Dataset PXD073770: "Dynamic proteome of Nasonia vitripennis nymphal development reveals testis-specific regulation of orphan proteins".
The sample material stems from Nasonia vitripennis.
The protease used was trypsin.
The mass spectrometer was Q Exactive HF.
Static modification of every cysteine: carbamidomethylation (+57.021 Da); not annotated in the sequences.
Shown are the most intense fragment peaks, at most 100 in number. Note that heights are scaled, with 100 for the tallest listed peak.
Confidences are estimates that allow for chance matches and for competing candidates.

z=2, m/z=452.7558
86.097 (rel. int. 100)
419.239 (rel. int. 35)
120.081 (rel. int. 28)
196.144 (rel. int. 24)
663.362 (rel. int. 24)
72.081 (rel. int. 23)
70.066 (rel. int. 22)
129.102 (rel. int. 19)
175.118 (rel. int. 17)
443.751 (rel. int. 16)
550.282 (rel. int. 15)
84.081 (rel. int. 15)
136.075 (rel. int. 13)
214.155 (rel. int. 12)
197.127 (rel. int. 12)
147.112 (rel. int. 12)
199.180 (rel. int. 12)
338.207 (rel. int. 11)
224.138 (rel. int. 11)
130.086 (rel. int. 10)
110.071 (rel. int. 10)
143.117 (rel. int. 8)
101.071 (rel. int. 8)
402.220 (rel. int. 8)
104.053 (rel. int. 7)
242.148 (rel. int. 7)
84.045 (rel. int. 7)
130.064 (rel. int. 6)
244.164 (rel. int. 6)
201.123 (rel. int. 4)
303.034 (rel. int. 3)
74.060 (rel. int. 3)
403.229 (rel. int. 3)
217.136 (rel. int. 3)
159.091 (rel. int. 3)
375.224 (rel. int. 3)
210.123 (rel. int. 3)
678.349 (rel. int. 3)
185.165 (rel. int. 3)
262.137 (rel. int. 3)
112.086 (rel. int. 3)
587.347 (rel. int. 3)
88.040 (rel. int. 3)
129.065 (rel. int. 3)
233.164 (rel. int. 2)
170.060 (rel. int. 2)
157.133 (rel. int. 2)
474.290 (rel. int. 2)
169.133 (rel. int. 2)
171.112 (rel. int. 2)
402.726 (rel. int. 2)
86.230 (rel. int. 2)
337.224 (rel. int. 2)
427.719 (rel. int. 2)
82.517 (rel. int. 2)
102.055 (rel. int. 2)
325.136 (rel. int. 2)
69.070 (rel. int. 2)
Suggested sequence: QILMPFR (0.95)
Modified residues: none | Calculated mass: 903.5000 Da | Bond coverage: 4 of 6 | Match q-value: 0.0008 | Taxon: Nasonia vitripennis | Precursor neutral mass: 903.497 Da
Peak annotations: y1 = 175.118; y3 = 419.239; y4 = 550.282; y5 = 663.362; b2 = 242.148; b2-H2O = 224.138; b3-H2O = 337.224; b3-NH3 = 338.207; a1 = 101.071; a2 = 214.155; precursor-H2O++ = 443.751; P immonium = 70.066; Q-NH3 immonium = 84.045; L/I immonium = 86.097; M immonium = 104.053; R-NH3 immonium = 112.086; F immonium = 120.081